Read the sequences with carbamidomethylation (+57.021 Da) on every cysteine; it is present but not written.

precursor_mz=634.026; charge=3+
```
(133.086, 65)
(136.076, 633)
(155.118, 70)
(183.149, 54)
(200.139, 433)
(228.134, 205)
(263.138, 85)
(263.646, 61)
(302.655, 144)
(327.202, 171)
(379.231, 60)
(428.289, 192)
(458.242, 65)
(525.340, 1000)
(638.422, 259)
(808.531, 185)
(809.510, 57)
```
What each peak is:
428.289 y4
525.340 y5 +P
638.422 y6 +L
808.531 y8 +GI
228.134 b2 +NI
327.202 b3 +V
458.242 b4 +M
200.139 a2
379.231 internal PPIA
136.076 Y immonium
Suggested sequence: NIVMLTADAYGILPPIAK (0.90)
Chemical formula: C88H146N20O24S | Calculated mass: 1899.0540 Da | Intensity explained: 86% | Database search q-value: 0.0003

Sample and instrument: Conditions of this sample: organism: biofilm bacterial community (Sphingomonas, Caulobacter, Acidovorax); material: biofilm scraped from pool wall; setting: storage pool for radioactive materials in a nuclear facility. Proteins were digested with trypsin. The peptides were measured on Q Exactive HF.